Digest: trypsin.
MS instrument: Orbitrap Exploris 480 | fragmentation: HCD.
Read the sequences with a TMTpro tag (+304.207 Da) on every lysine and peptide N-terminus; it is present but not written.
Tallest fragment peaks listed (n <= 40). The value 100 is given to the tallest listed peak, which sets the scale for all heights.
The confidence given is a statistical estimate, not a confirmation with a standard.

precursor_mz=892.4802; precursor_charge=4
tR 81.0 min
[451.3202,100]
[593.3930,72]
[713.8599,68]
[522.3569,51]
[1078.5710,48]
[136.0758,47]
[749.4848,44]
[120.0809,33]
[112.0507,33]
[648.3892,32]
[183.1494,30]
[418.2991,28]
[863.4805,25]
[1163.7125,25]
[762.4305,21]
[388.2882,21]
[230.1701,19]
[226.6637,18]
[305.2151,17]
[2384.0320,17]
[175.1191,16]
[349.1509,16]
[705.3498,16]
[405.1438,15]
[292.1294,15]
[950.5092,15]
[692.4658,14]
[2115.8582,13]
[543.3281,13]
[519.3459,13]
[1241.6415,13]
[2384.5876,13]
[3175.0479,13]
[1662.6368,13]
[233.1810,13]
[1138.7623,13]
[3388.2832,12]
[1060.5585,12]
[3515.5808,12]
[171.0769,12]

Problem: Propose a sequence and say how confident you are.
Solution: ITENTSQYQGVVVYSMADIPLGFGVAAK, 0.99

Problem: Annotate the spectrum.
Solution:
y1: 451.3202
y3: 593.3930
y2: 522.3569
b7: 1078.5710
Imm-Y: 136.0758
y5: 749.4848
Imm-F: 120.0809
b3: 648.3892
b1: 418.2991
b5: 863.4805
y9: 1163.7125
b4: 762.4305
intact tag: 305.2151
internal YQG: 349.1509
internal SMAD: 405.1438
internal QY: 292.1294
b6: 950.5092
y4: 692.4658
b2: 519.3459
b8: 1241.6415
b7-18: 1060.5585

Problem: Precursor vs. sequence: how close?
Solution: Error in ppm: -2.0 (calculated m/z 892.4820).

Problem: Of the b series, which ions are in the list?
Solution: b1, b2, b3, b4, b5, b6, b7 and b8.

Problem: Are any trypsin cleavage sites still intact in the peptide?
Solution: No, none.

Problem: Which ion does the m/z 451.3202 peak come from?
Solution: At m/z 451.3202: y1, corresponding to the last residue (K), charge 1+.